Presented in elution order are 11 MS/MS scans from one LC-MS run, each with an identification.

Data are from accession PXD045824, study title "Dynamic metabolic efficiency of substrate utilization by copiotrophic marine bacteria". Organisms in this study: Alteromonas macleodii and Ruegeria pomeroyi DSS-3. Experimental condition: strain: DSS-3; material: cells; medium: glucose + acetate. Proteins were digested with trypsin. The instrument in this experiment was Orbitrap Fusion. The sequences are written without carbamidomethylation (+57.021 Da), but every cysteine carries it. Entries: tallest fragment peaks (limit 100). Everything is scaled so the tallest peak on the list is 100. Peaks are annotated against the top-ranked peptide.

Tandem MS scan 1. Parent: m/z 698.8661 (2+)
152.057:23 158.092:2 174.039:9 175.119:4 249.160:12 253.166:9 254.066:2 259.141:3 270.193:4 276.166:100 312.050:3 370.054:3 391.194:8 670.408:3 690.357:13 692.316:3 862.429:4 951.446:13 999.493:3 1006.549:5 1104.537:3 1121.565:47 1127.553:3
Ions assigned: 175.119 = y1 +R, 276.166 = y2 +T, 391.194 = y3 +D, 692.316 = y6 +VSD, 862.429 = y8 +GL, 999.493 = y9 +H, 1127.553 = y10 +Q, 270.193 = b2 +LR, 1006.549 = b9, 1121.565 = b10 +D, 158.092 = y1-NH3, 259.141 = y2-NH3, 253.166 = b2-NH3, 1104.537 = b10-NH3, 690.357 = p-NH3++
Best match: LRQHGLVSDDTR
Reliability: near certain, 99%
Lower-ranked matches: none found

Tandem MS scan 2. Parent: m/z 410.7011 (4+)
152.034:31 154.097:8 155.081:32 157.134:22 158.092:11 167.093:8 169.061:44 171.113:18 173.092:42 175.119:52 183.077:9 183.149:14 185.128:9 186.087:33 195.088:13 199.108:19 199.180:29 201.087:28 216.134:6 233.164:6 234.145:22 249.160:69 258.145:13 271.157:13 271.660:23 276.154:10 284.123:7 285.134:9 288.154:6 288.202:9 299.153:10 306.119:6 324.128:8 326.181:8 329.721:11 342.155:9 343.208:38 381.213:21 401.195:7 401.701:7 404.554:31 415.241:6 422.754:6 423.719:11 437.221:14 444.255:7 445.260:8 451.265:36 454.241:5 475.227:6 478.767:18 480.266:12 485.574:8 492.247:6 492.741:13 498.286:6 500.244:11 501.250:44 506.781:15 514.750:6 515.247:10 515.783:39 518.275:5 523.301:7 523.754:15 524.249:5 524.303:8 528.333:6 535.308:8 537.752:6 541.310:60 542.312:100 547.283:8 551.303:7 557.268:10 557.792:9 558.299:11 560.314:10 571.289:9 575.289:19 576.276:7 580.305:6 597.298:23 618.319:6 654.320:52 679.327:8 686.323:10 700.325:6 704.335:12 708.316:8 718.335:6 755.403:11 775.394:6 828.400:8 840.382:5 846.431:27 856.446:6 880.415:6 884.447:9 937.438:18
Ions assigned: 234.145 = y2 +SK, 381.213 = y3 +F, 518.275 = y4 +H, 575.289 = y5 +G, 288.154 = y5++, 704.335 = y6 +E, 401.195 = y7++ +P, 679.327 = y12++, 485.574 = y13+++ +P, 186.087 = b2 +GQ, 216.134 = y2-H2O, 501.250 = y4-NH3, 686.323 = y6-H2O, 169.061 = b2-NH3, 524.249 = b10-H2O++, 158.092 = a2
Best match: GQPIRDDGPEGHFSK
Reliability: near certain, 99%
Lower-ranked matches: none found

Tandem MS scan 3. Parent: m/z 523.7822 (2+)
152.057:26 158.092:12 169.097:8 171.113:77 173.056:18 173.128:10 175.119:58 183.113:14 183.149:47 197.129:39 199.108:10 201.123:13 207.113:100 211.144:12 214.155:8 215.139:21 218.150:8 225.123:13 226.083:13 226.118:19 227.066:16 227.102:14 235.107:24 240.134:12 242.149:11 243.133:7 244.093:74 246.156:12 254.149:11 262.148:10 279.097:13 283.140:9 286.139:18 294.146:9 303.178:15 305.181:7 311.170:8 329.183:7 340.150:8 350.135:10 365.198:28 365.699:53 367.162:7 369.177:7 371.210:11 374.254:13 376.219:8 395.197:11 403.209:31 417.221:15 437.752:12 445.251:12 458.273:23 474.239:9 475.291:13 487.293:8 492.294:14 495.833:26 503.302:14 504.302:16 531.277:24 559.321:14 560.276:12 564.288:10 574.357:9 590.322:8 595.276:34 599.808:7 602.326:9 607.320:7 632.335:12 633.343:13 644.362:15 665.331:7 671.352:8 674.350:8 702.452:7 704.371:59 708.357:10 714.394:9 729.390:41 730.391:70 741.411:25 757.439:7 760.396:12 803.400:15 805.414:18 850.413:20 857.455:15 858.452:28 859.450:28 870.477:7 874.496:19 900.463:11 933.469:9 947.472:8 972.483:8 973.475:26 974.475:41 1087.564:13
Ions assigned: 294.146 = y2 +M[Oxidation]K, 395.197 = y3 +T, 595.276 = y5 +AE, 708.357 = y6 +I, 805.414 = y7 +P, 403.209 = y7++, 933.469 = y9 +GA, 171.113 = b2 +LG, 242.149 = b3 +A, 531.277 = y5-CH4SO, 644.362 = y6-CH4SO, 741.411 = y7-CH4SO, 371.210 = y7-CH4SO++, 214.155 = a3
Best match: LGAPIAETM[Oxidation]K
Reliability: very likely, 90%
Lower-ranked matches: none found

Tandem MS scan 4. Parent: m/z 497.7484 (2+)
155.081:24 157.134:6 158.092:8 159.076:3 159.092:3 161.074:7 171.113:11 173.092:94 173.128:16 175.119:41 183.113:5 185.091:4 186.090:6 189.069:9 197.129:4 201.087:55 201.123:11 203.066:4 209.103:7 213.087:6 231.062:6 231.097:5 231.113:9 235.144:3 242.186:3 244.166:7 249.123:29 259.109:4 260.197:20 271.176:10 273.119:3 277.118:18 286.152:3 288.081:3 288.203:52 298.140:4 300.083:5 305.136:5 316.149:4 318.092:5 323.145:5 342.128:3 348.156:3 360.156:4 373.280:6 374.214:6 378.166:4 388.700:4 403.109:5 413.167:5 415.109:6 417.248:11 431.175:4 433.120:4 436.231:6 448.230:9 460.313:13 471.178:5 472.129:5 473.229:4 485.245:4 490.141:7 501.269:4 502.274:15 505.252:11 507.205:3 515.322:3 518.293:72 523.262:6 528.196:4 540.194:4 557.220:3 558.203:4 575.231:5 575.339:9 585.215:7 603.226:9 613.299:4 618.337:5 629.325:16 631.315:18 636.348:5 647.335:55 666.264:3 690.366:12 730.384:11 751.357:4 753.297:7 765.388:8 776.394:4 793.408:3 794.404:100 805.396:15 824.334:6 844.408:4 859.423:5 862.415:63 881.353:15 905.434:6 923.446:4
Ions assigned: 175.119 = y1 +R, 288.203 = y2 +I, 417.248 = y3 +E, 518.293 = y4 +T, 647.335 = y5 +E, 794.404 = y6 +F, 923.446 = y7 +E, 201.087 = b2 +AE, 348.156 = b3 +F, 158.092 = y1-NH3, 271.176 = y2-NH3, 501.269 = y4-NH3, 629.325 = y5-H2O, 776.394 = y6-H2O, 388.700 = y6-H2O++, 905.434 = y7-H2O, 173.092 = a2, 213.087 = internal ET-H2O, 231.097 = internal ET, 249.123 = internal EF-CO, 259.109 = internal EF-H2O, 277.118 = internal EF, 360.156 = internal FET-H2O, 378.166 = internal FET, 507.205 = internal EFET
Best match: AEFETEIR
Reliability: very likely, 90%
Lower-ranked matches: none found
Likely interfering peptide: MGDDDSLLK [z=2] - 189.069 = b2, 260.197 = y2, 373.280 = y3, 460.313 = y4, 575.339 = y5, 690.366 = y6, 805.396 = y7, 862.415 = y8

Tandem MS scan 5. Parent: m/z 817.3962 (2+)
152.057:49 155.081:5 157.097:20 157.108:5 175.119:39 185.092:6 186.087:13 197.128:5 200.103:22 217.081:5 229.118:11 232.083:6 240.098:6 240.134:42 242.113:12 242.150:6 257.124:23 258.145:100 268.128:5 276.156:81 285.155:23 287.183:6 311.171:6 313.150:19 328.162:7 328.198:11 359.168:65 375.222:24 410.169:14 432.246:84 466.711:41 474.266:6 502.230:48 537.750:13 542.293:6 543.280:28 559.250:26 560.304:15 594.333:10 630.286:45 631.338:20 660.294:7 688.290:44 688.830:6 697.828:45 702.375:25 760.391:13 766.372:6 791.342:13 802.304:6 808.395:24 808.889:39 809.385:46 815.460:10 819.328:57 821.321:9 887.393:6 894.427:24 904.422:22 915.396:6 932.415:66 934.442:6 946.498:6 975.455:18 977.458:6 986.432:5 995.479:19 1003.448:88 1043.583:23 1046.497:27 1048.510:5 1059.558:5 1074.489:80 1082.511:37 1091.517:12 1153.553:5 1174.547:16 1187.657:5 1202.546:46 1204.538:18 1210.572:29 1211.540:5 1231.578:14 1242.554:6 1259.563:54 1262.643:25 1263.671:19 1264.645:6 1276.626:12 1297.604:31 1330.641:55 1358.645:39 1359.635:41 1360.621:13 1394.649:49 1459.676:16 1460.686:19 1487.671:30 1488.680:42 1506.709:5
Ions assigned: 276.156 = y2 +EK, 375.222 = y3 +V, 432.246 = y4 +G, 560.304 = y5 +Q, 631.338 = y6 +A, 702.375 = y7 +A, 815.460 = y8 +L, 946.498 = y9 +M, 359.168 = b3 +RSD, 559.250 = b5 +AE, 688.290 = b6 +E, 819.328 = b7 +M, 410.169 = b7++, 932.415 = b8 +L, 466.711 = b8++, 1003.448 = b9 +A, 502.230 = b9++, 1074.489 = b10 +A, 537.750 = b10++, 1202.546 = b11 +Q, 1259.563 = b12 +G, 630.286 = b12++, 1358.645 = b13 +V, 1487.671 = b14 +E, 258.145 = y2-H2O, 542.293 = y5-H2O, 543.280 = y5-NH3, 1459.676 = y14-H2O, 802.304 = b7-NH3, 915.396 = b8-NH3, 986.432 = b9-NH3, 1242.554 = b12-NH3, 660.294 = a6, 904.422 = a8, 975.455 = a9, 1046.497 = a10, 1174.547 = a11, 1231.578 = a12, 1330.641 = a13, 808.395 = p-H2O++, 808.889 = p-NH3++, 157.097 = internal GV, 186.087 = internal QG, 200.103 = internal AQ, 229.118 = internal VE, 257.124 = internal AQG, 285.155 = internal QGV, 328.162 = internal AAQG, 809.385 = p-NH3++ isotope, 1460.686 = y14-H2O isotope, 1488.680 = b14 isotope
Best match: RSDAEEMLAAQGVEK
Reliability: near certain, 99%
Lower-ranked matches: none found

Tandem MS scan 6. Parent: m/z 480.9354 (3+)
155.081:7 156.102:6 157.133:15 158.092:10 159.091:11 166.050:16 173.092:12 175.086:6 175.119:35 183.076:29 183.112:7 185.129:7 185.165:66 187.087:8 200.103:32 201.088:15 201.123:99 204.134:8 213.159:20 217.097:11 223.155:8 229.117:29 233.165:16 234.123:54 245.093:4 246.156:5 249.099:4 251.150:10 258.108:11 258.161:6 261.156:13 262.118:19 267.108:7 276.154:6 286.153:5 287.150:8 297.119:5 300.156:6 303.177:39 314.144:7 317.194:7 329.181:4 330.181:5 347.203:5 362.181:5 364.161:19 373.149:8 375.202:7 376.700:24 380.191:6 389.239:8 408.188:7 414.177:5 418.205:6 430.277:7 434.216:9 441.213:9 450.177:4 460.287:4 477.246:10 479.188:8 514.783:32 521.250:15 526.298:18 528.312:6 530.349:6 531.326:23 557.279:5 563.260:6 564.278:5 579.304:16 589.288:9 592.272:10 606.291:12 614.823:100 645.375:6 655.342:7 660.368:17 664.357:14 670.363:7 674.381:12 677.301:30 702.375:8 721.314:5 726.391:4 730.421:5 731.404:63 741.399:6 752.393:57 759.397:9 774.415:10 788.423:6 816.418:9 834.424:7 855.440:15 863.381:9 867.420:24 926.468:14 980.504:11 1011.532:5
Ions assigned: 175.119 = y1 +R, 303.177 = y3 +AG, 418.205 = y4 +D, 514.783 = y10++, 579.304 = y11++ +E, 614.823 = y12++ +A, 664.357 = y13++ +V, 213.159 = b2 +LV, 158.092 = y1-NH3, 286.153 = y3-NH3, 557.279 = y5-NH3, 670.363 = y6-NH3, 741.399 = y7-NH3, 855.440 = y8-NH3, 1011.532 = y10-NH3, 185.165 = a2, 258.108 = internal AEG, 300.156 = internal VAE
Best match: LVAEGVNALRDAGR
Reliability: near certain, 99%
Lower-ranked matches: none found
Likely interfering peptide: AQNFIDPEHIEK [z=3] - 200.103 = b2, 276.154 = y2, 314.144 = b3, 389.239 = y3, 526.298 = y4, 655.342 = y5, 752.393 = y6, 867.420 = y7, 980.504 = y8

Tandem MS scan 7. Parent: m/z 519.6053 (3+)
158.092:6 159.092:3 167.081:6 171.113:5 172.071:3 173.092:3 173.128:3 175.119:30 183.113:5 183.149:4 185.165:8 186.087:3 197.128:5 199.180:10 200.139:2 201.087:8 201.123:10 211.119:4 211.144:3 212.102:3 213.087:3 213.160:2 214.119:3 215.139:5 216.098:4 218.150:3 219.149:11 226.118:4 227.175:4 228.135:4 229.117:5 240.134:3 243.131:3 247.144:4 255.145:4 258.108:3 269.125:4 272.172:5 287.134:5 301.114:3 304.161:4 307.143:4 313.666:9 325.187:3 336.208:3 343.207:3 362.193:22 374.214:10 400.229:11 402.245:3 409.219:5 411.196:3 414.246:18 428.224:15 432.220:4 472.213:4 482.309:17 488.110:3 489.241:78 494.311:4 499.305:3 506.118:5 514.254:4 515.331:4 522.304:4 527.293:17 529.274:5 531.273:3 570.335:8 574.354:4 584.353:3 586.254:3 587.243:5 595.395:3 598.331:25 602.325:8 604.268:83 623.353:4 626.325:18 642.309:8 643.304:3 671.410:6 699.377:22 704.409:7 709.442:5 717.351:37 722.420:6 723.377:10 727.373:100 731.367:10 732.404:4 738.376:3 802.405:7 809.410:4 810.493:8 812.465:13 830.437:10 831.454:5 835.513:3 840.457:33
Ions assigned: 175.119 = y1 +R, 304.161 = y2 +E, 432.220 = y3 +Q, 489.241 = y4 +G, 604.268 = y5 +D, 717.351 = y6 +L, 830.437 = y7 +L, 428.224 = b4, 527.293 = b5 +V, 598.331 = b6 +A, 727.373 = b7 +E, 840.457 = b8 +L, 158.092 = y1-NH3, 287.134 = y2-NH3, 472.213 = y4-NH3, 586.254 = y5-H2O, 587.243 = y5-NH3, 211.119 = b2-NH3, 411.196 = b4-NH3, 255.145 = b5-H2O++, 400.229 = a4, 570.335 = a6, 699.377 = a7, 812.465 = a8, 171.113 = internal VA, 173.092 = internal AE-CO, 186.087 = internal GQ, 199.180 = internal LL-CO, 201.087 = internal AE, 201.123 = internal EV-CO, 215.139 = internal EL-CO, 227.175 = internal LL, 229.117 = internal EV, 243.131 = internal EL, 258.108 = internal QE, 301.114 = internal DGQ
Best match: ARAEVAELLDGQER
Reliability: near certain, 99%
Lower-ranked matches: none found
Likely interfering peptide: PLSSEQLAEIDAQR [z=3] - 211.144 = b2, 374.214 = y3, 514.254 = b5, 602.325 = y5, 642.309 = b6, 731.367 = y6, 802.405 = y7

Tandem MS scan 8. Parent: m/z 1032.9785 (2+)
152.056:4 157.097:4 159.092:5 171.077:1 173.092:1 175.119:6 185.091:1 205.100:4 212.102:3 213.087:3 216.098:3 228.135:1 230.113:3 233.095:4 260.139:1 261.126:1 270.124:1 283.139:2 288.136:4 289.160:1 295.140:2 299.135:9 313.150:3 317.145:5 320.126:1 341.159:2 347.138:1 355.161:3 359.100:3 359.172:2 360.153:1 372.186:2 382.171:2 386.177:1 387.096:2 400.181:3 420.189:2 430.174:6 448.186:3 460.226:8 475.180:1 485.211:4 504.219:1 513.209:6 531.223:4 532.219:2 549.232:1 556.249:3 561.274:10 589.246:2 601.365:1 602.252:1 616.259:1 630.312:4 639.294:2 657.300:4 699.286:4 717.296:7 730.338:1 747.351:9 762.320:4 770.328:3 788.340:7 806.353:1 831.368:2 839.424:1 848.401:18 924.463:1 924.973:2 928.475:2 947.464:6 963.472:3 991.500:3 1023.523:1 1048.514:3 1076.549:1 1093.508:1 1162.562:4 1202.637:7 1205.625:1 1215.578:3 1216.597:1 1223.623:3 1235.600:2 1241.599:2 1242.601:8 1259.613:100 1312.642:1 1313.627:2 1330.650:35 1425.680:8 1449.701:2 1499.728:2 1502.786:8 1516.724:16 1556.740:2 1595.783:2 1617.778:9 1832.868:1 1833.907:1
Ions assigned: 175.119 = y1 +R, 289.160 = y2 +N, 460.226 = y4 +GN, 561.274 = y5 +T, 747.351 = y6 +W, 848.401 = y7 +T, 947.464 = y8 +V, 1048.514 = y9 +T, 1162.562 = y10 +N, 1259.613 = y11 +P, 630.312 = y11++, 1330.650 = y12 +A, 1516.724 = y13 +W, 1617.778 = y14 +T, 1832.868 = y17 +SGA, 233.095 = b2 +TM, 320.126 = b3 +S, 448.186 = b5 +GA, 549.232 = b6 +T, 806.353 = b8 +WA, 386.177 = y3-NH3, 831.368 = y7-NH3, 1241.599 = y11-H2O, 1312.642 = y12-H2O, 1313.627 = y12-NH3, 430.174 = b5-H2O, 531.223 = b6-H2O, 717.296 = b7-H2O, 788.340 = b8-H2O, 205.100 = a2, 420.189 = a5, 173.092 = internal AT, 212.102 = internal PN, 216.098 = internal NT, 230.113 = internal GAT, 260.139 = internal TW-CO, 270.124 = internal TW-H2O, 283.139 = internal APN, 288.136 = internal TW, 295.140 = internal PNT-H2O, 313.150 = internal PNT, 317.145 = internal SGAT, 341.159 = internal ATW-H2O, 347.138 = internal MSGA, 359.172 = internal ATW, 159.092 = imm W
Best match: TMSGATWAPNTVTWTGNNR
Reliability: near certain, 99%
Lower-ranked matches: none found

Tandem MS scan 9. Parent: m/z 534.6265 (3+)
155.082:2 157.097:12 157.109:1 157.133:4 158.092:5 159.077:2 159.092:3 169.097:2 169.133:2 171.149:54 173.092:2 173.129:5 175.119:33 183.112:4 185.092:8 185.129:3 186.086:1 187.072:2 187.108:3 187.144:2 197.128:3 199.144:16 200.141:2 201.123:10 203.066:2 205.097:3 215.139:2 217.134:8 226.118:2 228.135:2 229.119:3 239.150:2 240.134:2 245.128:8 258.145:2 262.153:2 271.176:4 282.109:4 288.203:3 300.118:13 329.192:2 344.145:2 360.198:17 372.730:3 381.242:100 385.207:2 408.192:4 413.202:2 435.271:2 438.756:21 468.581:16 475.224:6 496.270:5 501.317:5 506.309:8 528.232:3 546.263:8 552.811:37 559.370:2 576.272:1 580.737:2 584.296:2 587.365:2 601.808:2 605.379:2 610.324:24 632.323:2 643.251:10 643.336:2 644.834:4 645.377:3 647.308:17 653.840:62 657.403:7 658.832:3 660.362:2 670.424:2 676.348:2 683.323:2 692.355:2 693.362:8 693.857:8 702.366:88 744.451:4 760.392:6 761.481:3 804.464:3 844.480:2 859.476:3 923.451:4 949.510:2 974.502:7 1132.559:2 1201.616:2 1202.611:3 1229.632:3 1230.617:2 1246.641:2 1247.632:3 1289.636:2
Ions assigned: 175.119 = y1 +R, 288.203 = y2 +L, 435.271 = y3 +F, 506.309 = y4 +A, 761.481 = y6 +VR, 381.242 = y6++, 438.756 = y7++ +D, 496.270 = y8++ +D, 552.811 = y9++ +L, 610.324 = y10++ +D, 653.840 = y11++ +S, 702.366 = y12++ +P, 468.581 = y12+++, 199.144 = b2 +VV, 157.109 = y1-H2O, 158.092 = y1-NH3, 271.176 = y2-NH3, 645.377 = y5-NH3, 744.451 = y6-NH3, 372.730 = y6-NH3++, 859.476 = y7-NH3, 974.502 = y8-NH3, 1202.611 = y10-NH3, 601.808 = y10-NH3++, 1289.636 = y11-NH3, 644.834 = y11-H2O++, 693.362 = y12-H2O++, 693.857 = y12-NH3++, 171.149 = a2, 169.133 = internal VP-CO, 185.092 = internal PS, 197.128 = internal VP, 201.123 = internal DL-CO, 203.066 = internal SD, 229.119 = internal DL, 282.109 = internal PSD-H2O, 300.118 = internal PSD, 344.145 = internal DLD, 413.202 = internal PSDL, 528.232 = internal PSDLD
Best match: VVPSDLDDVRAFLR
Reliability: near certain, 99%
Lower-ranked matches: none found
Likely interfering peptide: GVFGAPFYITADGQR [z=3] - 157.097 = b2, 360.198 = y3, 475.224 = y4, 546.263 = y5, 647.308 = y6, 676.348 = b7, 760.392 = y7, 923.451 = y8

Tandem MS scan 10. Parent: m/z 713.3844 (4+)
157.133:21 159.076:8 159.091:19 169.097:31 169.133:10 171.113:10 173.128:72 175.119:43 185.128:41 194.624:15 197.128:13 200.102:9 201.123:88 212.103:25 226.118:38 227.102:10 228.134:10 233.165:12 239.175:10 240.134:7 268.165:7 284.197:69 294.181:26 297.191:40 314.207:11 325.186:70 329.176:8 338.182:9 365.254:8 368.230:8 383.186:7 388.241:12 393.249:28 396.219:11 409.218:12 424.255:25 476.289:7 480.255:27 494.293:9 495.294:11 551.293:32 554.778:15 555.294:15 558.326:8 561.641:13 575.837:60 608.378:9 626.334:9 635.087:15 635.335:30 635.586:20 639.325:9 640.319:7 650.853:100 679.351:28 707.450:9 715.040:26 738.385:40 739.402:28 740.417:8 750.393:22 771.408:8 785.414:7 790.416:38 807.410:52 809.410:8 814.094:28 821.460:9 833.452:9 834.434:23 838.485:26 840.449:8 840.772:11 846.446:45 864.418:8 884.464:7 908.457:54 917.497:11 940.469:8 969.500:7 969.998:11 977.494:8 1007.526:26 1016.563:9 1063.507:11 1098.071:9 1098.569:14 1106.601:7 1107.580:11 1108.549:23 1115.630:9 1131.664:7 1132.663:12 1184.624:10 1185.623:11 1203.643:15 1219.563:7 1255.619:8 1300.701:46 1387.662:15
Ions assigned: 175.119 = y1 +R, 388.241 = y3 +GR, 194.624 = y3++, 329.176 = y6++ +GPD, 575.837 = y11++, 561.641 = y16+++, 738.385 = y22+++, 771.408 = y23+++ +V, 790.416 = y24+++ +G, 814.094 = y25+++ +A, 846.446 = y26+++ +P, 635.087 = y26++++, 201.123 = b2 +SL, 314.207 = b3 +L, 640.319 = y6-NH3, 1132.663 = y11-H2O, 833.452 = y16-NH3++, 969.500 = y19-H2O++, 969.998 = y19-NH3++, 1098.071 = y22-H2O++, 1098.569 = y22-NH3++, 393.249 = b4-H2O, 173.128 = a2, 226.118 = internal PAG, 228.134 = internal AGV, 268.165 = internal PVA, 325.186 = internal PAGV, 635.335 = y26++++ isotope, 635.586 = y26++++ 2nd isotope
Best match: SLLPAGVASVTGDFGRGDPVAILGPDGRR
Reliability: very likely, 90%
Lower-ranked matches: none found
Likely interfering peptide: AIVMPNLVPPVVTGAQAAAYR [z=3] - 185.128 = b2, 284.197 = b3, 338.182 = y2, 409.218 = y3, 480.255 = y4, 551.293 = y5, 626.334 = b6, 679.351 = y6, 750.393 = y7, 807.410 = y8, 838.485 = b8, 908.457 = y9, 1007.526 = y10, 1106.601 = y11, 1131.664 = b11, 1203.643 = y12, 1300.701 = y13

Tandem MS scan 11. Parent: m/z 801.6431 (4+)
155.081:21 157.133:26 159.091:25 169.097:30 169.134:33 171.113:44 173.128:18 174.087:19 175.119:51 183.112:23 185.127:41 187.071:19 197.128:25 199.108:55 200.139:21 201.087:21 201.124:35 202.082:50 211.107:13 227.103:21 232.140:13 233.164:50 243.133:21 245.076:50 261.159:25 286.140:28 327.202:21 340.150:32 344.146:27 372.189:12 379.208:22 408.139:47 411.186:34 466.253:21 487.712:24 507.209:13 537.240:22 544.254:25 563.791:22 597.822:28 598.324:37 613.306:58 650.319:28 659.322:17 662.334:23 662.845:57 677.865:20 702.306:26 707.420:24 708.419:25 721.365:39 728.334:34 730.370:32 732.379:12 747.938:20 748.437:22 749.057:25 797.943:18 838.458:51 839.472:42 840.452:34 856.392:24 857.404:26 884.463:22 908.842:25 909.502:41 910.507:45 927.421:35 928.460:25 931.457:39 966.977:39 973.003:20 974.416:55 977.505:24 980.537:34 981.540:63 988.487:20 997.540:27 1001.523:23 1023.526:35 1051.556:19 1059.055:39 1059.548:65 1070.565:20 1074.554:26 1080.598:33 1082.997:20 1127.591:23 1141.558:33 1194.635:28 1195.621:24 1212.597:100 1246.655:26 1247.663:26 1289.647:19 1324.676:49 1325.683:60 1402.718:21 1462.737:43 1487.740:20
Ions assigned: 175.119 = y1 +R, 232.140 = y2 +G, 379.208 = y3 +F, 613.306 = y5 +YA, 728.334 = y6 +D, 856.392 = y7 +Q, 927.421 = y8 +A, 1141.558 = y10 +TL, 1212.597 = y11 +A, 1325.683 = y12 +I, 1462.737 = y13 +H, 931.457 = y17++, 966.977 = y18++ +A, 1023.526 = y19++ +L, 202.082 = b2 +NS, 702.306 = b7, 974.416 = b10 +SNA, 174.087 = a2, 286.140 = internal DAV, 372.189 = internal AVSN
Best match: NSSQDAVSNAIALAGENVHIATLAQDYAFGR
Reliability: very likely, 90%
Lower-ranked matches: none found